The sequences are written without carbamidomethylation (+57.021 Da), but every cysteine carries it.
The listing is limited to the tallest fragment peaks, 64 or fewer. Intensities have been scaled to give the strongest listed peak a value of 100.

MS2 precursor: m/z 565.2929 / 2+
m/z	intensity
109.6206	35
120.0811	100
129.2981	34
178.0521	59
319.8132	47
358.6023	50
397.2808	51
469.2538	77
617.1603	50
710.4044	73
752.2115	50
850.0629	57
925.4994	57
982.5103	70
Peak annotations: 469.2538 (y3); 710.4044 (y5); 925.4994 (y7); 982.5103 (y8); 120.0811 (immonium F)
Peptide candidates:
1. FGNTQIFFR | 99%
Molecular formula: C54H76N14O13; Intensity explained: 47%; Bonds covered: 4 of 8; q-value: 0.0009; Order taken from the database: N3-T4, Q5-I6, F7-R9

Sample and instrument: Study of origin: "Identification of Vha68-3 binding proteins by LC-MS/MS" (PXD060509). Sample source (organism): Drosophila melanogaster. Digestion: trypsin. What were the spectra measured on? Orbitrap Fusion Lumos. Charge deconvolution was applied to those fragments whose charge was readable.